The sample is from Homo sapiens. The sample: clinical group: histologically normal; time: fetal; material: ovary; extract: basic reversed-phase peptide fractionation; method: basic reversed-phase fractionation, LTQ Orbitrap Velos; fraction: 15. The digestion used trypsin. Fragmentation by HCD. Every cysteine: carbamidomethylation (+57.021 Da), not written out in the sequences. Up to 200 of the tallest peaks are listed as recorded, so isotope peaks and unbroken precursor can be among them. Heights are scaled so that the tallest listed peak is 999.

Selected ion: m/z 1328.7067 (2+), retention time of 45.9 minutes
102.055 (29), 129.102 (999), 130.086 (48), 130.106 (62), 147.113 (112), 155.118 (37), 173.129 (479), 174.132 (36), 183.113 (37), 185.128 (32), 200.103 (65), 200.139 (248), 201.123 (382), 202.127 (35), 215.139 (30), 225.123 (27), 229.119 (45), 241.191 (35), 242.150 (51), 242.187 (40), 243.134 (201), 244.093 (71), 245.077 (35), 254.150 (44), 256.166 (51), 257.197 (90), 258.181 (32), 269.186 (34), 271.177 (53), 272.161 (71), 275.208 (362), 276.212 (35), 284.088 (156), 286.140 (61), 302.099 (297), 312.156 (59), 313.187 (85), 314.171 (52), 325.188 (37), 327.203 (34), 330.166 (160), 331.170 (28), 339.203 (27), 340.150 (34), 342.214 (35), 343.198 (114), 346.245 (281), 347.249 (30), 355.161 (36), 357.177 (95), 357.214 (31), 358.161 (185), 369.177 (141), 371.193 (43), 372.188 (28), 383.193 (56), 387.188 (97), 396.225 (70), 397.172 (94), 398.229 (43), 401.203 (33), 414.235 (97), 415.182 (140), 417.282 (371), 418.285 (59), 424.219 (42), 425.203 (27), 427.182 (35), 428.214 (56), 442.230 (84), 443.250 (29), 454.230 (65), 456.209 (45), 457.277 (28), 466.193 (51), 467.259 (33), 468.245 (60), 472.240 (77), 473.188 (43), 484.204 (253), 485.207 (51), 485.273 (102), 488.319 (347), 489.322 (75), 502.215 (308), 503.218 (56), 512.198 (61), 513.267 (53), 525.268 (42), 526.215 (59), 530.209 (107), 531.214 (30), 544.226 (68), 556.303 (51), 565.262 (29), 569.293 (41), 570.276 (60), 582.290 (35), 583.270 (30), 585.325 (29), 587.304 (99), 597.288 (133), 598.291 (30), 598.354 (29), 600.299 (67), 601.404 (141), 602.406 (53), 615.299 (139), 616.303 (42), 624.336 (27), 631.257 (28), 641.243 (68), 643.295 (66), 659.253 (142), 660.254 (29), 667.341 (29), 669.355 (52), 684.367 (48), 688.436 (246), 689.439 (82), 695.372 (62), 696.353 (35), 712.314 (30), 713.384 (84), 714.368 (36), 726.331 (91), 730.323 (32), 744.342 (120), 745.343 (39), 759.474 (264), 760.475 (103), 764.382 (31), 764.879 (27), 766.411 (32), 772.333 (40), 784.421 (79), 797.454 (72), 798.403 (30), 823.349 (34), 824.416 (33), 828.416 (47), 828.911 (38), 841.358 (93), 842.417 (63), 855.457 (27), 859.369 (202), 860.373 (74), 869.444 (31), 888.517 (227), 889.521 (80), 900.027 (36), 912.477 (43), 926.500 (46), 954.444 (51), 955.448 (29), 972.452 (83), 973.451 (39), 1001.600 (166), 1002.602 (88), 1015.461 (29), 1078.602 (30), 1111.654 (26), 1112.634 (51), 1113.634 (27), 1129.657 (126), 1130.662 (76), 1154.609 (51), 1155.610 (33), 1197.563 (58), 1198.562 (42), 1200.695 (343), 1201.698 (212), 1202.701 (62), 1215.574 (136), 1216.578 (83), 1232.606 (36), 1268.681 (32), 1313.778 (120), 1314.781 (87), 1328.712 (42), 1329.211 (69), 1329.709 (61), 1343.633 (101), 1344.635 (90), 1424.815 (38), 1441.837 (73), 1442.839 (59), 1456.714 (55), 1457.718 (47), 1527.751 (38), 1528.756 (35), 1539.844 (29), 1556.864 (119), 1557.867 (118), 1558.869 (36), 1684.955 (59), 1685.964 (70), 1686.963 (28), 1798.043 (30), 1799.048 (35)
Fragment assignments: E immonium 102.055, y1-H2O 129.102, y1-NH3 130.086, y1-H2O M+1 130.106, y1 147.113, a2 173.129, a2 M+1 174.132, b2-H2O 183.113, int(IA) 185.128, int(AQ) 200.103, int(AK) 200.139, b2 201.123, b2 M+1 202.127, int(LE-CO) 215.139, int(LE-H2O) 225.123, int(DL) 229.119, int(QI) 242.150, int(LK) 242.187, int(LE) 243.134, int(DQ) 244.093, int(ED) 245.077, int(ASL-H2O) 254.150, int(LAA) 256.166, y2-H2O 257.197, y2-NH3 258.181, int(AAK) 271.177, int(ASL) 272.161, y2 275.208, y2 M+1 276.212, int(EGD-H2O) 284.088, int(GDL) 286.140, int(EGD) 302.099, b3-H2O 312.156, int(QIA) 313.187, int(LEA) 314.171, int(LAAA) 327.203, b3 330.166, b3 M+1 331.170, int(DLE-H2O) 340.150, int(AAAK) 342.214, int(ASLA) 343.198, y3 346.245, y3 M+1 347.249, int(DQI) 357.177, int(DLK) 357.214, int(DLE) 358.161, b4-H2O 369.177, int(QLE) 371.193, int(KDQ) 372.188, b4 387.188, int(LEAS) 401.203, int(LEGD) 415.182, y4 417.282, y4 M+1 418.285, int(DQIA) 428.214, int(AQLE) 442.230, int(DLKD) 472.240, int(DLED) 473.188, b5-H2O 484.204, b5-H2O M+1 485.207, int(LKDQ) 485.273, y5 488.319, y5 M+1 489.322, b5 502.215, b5 M+1 503.218, a6 587.304, b6-H2O 597.288, b6-H2O M+1 598.291, y6 601.404, y6 M+1 602.406, b6 615.299, b6 M+1 616.303, y7 688.436, y7 M+1 689.439, b7-H2O 726.331, b7 744.342, b7 M+1 745.343, y8 759.474, y8 M+1 760.475, b14^2 764.382, b14^2 M+1 764.879, b15^2 828.416, b15^2 M+1 828.911, b8-H2O 841.358, b8 859.369, b8 M+1 860.373, y9 888.517, y9 M+1 889.521, b9-H2O 954.444, b9-H2O M+1 955.448, b9 972.452, b9 M+1 973.451, y10 1001.600, y10 M+1 1002.602, y11-H2O 1111.654, y11-NH3 1112.634, y11-NH3 M+1 1113.634, y11 1129.657, y11 M+1 1130.662, b11-H2O 1197.563, b11-H2O M+1 1198.562, y12 1200.695, y12 M+1 1201.698, y12 M+2 1202.701, b11 1215.574, b11 M+1 1216.578, y13 1313.778, y13 M+1 1314.781, p^2 1328.712, p^2 M+1 1329.211, p^2 M+2 1329.709, b12 1343.633, b12 M+1 1344.635, y14-NH3 1424.815, y14 1441.837, y14 M+1 1442.839, b13 1456.714, b13 M+1 1457.718, b14 1527.751, b14 M+1 1528.756, y15-NH3 1539.844, y15 1556.864, y15 M+1 1557.867, y15 M+2 1558.869, y16 1684.955, y16 M+1 1685.964, y16 M+2 1686.963, y17 1798.043, y17 M+1 1799.048
Peptide call: SLEGDLEDLKDQIAQLEASLAAAKK
Est. probability: 99%
Modifications: none
Calculated mass: 2655.3967 Da
Explained intensity: 80%
From protein: Lamin-B1 (LMNB1, P20700)
Taxon: Homo sapiens
Observed mass: 2655.399 Da
Order not shown by the fragments: S1-L2